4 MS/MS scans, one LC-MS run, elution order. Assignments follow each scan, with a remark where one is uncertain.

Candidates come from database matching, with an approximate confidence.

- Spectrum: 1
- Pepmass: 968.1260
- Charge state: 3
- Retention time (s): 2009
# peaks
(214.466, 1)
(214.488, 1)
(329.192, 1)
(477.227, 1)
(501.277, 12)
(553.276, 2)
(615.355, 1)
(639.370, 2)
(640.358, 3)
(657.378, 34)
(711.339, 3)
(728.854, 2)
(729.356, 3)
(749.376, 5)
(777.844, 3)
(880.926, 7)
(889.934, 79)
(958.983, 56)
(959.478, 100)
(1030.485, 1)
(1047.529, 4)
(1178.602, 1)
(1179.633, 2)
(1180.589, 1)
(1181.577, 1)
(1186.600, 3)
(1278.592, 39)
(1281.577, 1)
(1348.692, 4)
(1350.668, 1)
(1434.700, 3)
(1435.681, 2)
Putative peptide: RPPSDLYLPPPDHGTPARGS(ph)PHSEGGK
Estimated confidence: tentative, 40%
Could also be: RPPSDLYLPPPDHGT(ph)PARGSPHSEGGK, doubtful, 10%; none of these, tentative, 50%
Localization is not certain.
Interpreted peaks (first sequence):
m/z 477.227: y5
m/z 553.276: b5
m/z 711.339: y7
m/z 728.854: y15-H3PO4^2
m/z 729.356: y15-H3PO4^2 M+1
m/z 777.844: y15^2
m/z 1047.529: b20-H3PO4^2
m/z 1348.692: b12

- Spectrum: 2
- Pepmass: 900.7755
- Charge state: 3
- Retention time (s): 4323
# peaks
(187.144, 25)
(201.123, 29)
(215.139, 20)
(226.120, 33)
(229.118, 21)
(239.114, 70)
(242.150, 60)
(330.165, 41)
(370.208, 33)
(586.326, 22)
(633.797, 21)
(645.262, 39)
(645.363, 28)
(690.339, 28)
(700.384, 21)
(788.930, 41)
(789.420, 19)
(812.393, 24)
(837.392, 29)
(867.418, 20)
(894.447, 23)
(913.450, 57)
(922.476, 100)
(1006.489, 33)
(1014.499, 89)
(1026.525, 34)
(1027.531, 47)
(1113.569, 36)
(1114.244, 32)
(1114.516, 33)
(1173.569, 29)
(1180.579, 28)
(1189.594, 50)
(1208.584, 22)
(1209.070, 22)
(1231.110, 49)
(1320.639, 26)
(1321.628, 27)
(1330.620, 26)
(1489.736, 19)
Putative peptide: THTMLGREGEPGIMYLTTMELYR as its M+1 isotope
Estimated confidence: fairly confident, 90%
Could also be: nothing close
Elemental formula: C117H187N31O36S3
Explained intensity: 35%
Bond coverage: 8 of 22
Interpreted peaks:
m/z 239.114: b2
m/z 633.797: b12^2
m/z 690.339: b13^2
m/z 812.393: y6
m/z 837.392: b15^2
m/z 894.447: parent-H2O^3
m/z 913.450: y7
m/z 1026.525: y8
m/z 1027.531: y8 M+1
m/z 1180.579: y20^2
m/z 1189.594: y9
m/z 1231.110: y21^2
m/z 1320.639: y10

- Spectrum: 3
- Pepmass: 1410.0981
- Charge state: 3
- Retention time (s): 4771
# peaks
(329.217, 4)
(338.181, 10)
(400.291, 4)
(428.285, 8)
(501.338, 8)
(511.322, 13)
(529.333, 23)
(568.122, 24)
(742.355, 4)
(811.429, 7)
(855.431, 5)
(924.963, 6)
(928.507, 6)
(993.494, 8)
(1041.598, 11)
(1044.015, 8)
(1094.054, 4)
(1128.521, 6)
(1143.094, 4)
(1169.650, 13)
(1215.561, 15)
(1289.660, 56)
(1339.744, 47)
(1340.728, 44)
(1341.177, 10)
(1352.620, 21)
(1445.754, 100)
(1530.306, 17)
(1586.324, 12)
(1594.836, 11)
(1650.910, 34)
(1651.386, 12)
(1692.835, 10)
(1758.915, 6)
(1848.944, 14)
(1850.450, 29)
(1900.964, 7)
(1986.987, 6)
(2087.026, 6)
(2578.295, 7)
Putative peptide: ILTVTPSSQLQ(deam)GLPLTPPVVVTHGVQIVHSSGELFQEYR
Estimated confidence: leaning, 80%
Could also be: ILTVTPSSQ(deam)LQGLPLTPPVVVTHGVQIVHSSGELFQEYR, doubtful, 5%
Localization is not certain.
Interpreted peaks (first sequence):
m/z 338.181: y2
m/z 742.355: y5
m/z 855.431: y6
m/z 924.963: y16^2
m/z 993.494: y17^2
m/z 1044.015: y18^2
m/z 1128.521: y9
m/z 1143.094: y20^2
m/z 1169.650: b11
m/z 1215.561: y10
m/z 1289.660: y23^2
m/z 1339.744: b13
m/z 1352.620: y11
m/z 1530.306: y28^2
m/z 1586.324: y29-NH3^2
m/z 1594.836: y29^2
m/z 1650.910: b16
m/z 1651.386: y30^2
m/z 1692.835: y14
m/z 1758.915: y32^2
m/z 1848.944: y16
m/z 2087.026: y18
m/z 2578.295: y23

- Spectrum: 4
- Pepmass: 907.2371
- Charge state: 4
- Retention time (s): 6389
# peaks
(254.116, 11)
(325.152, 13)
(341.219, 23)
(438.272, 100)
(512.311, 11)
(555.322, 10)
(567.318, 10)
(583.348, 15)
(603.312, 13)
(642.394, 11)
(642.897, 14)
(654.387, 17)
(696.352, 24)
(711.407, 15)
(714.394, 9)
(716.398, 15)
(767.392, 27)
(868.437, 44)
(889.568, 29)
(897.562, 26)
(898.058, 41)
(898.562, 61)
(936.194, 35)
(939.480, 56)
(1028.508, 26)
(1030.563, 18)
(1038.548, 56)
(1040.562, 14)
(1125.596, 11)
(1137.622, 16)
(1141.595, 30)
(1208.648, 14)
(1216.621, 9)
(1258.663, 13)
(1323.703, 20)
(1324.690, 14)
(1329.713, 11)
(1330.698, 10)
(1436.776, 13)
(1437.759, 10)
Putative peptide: VVLAEAAGMDALP(ox)SSAFLLSNLLDAVVATAEEPPPK as its M+3 isotope
Estimated confidence: leaning, 80%
Could also be: VVLAEAAGM(ox)DALPSSAFLLSNLLDAVVATAEEPPPK as its M+3 isotope, doubtful, 10%
Localization is not certain.
Interpreted peaks (first sequence):
m/z 341.219: y3
m/z 438.272: y4
m/z 512.311: b5
m/z 567.318: y5
m/z 583.348: b6
m/z 654.387: b7
m/z 696.352: y6
m/z 711.407: b8
m/z 767.392: y7
m/z 868.437: y8
m/z 939.480: y9
m/z 1028.508: b11
m/z 1038.548: y10
m/z 1137.622: y11
m/z 1141.595: b12
m/z 1208.648: y12
m/z 1323.703: y13
m/z 1324.690: y26-H2O^2
m/z 1436.776: y14

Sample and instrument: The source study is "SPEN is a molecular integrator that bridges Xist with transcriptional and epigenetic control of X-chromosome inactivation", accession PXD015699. Taxonomy: Mus musculus. The sample: material: nuclear extract; extract: GFP-trap immunoprecipitate. The proteins were cleaved with trypsin. The spectra come from Q Exactive HF-X, and fragmentation was by HCD.